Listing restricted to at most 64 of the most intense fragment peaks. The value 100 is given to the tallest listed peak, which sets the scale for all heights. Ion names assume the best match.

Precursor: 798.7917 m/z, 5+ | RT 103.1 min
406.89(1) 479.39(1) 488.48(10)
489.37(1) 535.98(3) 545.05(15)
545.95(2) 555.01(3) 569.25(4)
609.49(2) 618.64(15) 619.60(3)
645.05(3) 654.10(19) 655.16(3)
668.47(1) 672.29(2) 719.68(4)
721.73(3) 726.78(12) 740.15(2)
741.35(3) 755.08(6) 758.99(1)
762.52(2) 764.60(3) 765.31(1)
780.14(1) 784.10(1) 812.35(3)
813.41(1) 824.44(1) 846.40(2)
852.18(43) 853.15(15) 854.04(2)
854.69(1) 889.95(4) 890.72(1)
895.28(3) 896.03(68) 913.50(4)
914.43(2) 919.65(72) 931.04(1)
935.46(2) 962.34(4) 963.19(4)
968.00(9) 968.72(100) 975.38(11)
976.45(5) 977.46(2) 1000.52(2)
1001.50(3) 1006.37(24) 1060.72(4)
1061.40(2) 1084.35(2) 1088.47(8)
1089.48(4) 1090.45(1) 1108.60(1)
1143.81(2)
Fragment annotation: 555.01 y9++ | 852.18 y21+++ | 741.35 b6 | 812.35 b7 +A | 975.38 b8 +Y | 488.48 b8++ | 1088.47 b9 +L | 545.05 b9++ | 654.10 b11++ +FA | 1143.81 b19++ | 618.64 b10++ or y10++ | 813.41 b7 iso1 | 976.45 b8 iso1 | 1089.48 b9 iso1
Match: RPWATEAYLFAMFDENQKSPELEKHFGVFYPNK
Posterior probability: 0.90
Other possibilities: none close
Modified residues: none
Mass error: -0.6 ppm
Intensity explained: 26%
Bond coverage: 8 of 32
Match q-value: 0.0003

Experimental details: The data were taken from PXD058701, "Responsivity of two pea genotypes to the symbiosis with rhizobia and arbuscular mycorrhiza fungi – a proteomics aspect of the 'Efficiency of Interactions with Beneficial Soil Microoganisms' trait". Taxonomy: Lathyrus oleraceus. Conditions of this sample: strain: k-3358 (low responsive); material: root; treatment: non-inoculated control; time: 4 weeks growth; medium: non-sterile soil. The proteins were cleaved with trypsin. Tandem mass spectra were obtained on LTQ Orbitrap by means of CID fragmentation. Fragments were measured at unit resolution, so match them within 0.5 m/z.